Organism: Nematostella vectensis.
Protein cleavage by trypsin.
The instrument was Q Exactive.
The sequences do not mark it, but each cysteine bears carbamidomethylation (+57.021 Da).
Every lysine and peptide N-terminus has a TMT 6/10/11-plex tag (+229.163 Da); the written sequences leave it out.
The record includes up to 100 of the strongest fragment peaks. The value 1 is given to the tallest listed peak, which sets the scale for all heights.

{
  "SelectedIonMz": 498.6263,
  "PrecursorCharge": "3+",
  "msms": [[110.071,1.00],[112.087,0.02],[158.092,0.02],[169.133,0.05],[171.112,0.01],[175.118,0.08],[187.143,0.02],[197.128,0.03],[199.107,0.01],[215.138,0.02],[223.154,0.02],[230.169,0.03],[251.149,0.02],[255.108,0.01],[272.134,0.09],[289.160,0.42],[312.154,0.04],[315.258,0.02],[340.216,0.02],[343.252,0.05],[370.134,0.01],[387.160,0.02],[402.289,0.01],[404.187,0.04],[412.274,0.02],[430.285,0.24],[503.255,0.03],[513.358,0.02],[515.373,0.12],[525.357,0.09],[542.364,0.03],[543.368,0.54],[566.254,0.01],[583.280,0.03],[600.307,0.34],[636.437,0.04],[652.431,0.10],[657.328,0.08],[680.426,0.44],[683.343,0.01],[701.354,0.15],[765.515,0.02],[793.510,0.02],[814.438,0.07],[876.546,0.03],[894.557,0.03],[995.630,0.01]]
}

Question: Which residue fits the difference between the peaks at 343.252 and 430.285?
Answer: gap=87.033; residue=serine (S); residue mass=87.032

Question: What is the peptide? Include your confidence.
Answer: ISIHITPVDNR, probability 0.99

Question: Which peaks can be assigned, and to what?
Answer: 110.071 is Imm-H | 112.087 is Imm-R-NH3 | 158.092 is y1-NH3+ | 169.133 is int PV-CO | 171.112 is int TP-CO | 175.118 is y1+ | 187.143 is int IT-CO | 197.128 is int PV | 199.107 is int TP | 215.138 is int IT | 223.154 is int IH-CO | 230.169 is cleaved tag | 251.149 is int IH | 272.134 is y2-NH3+ | 289.160 is y2+ | 312.154 is int PVD | 315.258 is a1+ | 343.252 is b1+ | 387.160 is y3-NH3+ | 402.289 is a2+ | 404.187 is y3+ | 412.274 is b2-H2O+ | 430.285 is b2+ | 503.255 is y4+ | 515.373 is a3+ | 525.357 is b3-H2O+ | 543.368 is b3+ | 583.280 is y5-NH3+ | 600.307 is y5+ | 652.431 is a4+ | 680.426 is b4+ | 683.343 is y6-H2O+ | 701.354 is y6+ | 765.515 is a5+ | 793.510 is b5+ | 814.438 is y7+ | 876.546 is b6-H2O+ | 894.557 is b6+